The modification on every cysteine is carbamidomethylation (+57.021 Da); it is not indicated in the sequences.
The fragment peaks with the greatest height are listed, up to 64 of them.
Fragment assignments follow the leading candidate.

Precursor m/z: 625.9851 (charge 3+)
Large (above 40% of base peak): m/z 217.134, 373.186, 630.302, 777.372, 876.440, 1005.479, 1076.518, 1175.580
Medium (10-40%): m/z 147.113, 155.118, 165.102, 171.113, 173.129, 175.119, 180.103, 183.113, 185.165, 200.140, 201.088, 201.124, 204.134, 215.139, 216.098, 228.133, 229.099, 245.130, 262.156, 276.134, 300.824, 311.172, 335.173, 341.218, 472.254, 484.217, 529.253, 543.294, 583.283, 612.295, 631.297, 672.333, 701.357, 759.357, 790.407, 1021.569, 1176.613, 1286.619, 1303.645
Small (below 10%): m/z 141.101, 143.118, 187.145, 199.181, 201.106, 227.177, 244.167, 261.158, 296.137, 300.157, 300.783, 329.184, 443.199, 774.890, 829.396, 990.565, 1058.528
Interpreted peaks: 147.11 is y1 | 204.13 is y2 | 335.17 is y3 | 529.25 is y5 | 630.30 is y6 | 777.37 is y7 | 876.44 is y8 | 1005.48 is y9 | 1076.52 is y10 | 1175.58 is y11 | 1303.65 is y12 | 201.12 is b2 | 329.18 is b3 | 701.36 is b6 | 612.30 is y6-H2O | 759.36 is y7-H2O | 1286.62 is y12-NH3 | 183.11 is b2-H2O | 311.17 is b3-H2O | 173.13 is a2 | 143.12 is internal VA-CO | 171.11 is internal VA | 200.14 is internal QV-CO | 201.09 is internal AE | 216.10 is internal SQ | 217.13 is internal PF-CO | 228.13 is internal QV | 245.13 is internal PF | 276.13 is internal FQ | 296.14 is internal TGH | 300.16 is internal VAE | 373.19 is internal QPF | 472.25 is internal PFQV | 543.29 is internal PFQVA | 672.33 is internal PFQVAE
Possible peptides:
  LSQPFQVAEVFTGHMGK	near certain, 99%
Calculated mass: 1874.9349 Da | Matched intensity: 75% | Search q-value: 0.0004 | Order taken from the database: L1-S2, P4-F5, G13-H14

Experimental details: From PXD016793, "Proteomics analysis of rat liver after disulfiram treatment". This one is from Rattus norvegicus. Conditions of this sample: strain: Sprague-Dawley; material: liver; treatment: none (standard diet alone); dose: 0 mg/kg body weight; medium: standard diet; time: 12 weeks. The peptides come from proteins digested with trypsin. Mass spectrometer Q Exactive, fragmentation HCD.